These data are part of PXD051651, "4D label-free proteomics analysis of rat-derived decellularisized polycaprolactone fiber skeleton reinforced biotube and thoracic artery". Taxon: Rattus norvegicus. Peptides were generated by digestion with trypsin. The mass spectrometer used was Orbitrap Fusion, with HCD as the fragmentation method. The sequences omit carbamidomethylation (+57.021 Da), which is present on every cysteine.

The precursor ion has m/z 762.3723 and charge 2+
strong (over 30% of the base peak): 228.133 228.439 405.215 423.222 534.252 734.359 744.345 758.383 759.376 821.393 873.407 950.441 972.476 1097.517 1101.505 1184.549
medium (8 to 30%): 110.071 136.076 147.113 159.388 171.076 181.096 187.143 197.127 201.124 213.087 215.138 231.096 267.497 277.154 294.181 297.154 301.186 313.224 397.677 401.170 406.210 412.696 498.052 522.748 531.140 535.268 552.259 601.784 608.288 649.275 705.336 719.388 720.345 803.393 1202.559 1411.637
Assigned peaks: immonium H at 110.071, y1 at 147.113, a2 at 181.096, internal IT-28 at 187.143, internal IT-18 at 197.127, internal DP at 213.087, internal IT at 215.138, internal TE at 231.096, a3 at 294.181, b4-18 at 405.215, b4 at 423.222, b5-18 at 534.252, b5 at 552.259, y10^2 at 601.784, y6 at 758.383, y7 at 873.407, y8 at 972.476, b10 at 1101.505, y10-18 at 1184.549, y10 at 1202.559
Peptide candidates:
- [Gln->pyro-Glu]-QPITEVDPTHFEK (0.95)
Mods: cyclisation to pyroglutamate on the N-terminus
Molecular formula: C69H102N16O23
Calculated mass: 1522.7304 Da
Error: -0.2 ppm
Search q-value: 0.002
Protein match: Tyrosine-protein kinase (Jak1, A6JRN2)
Neutral mass: 1522.730 Da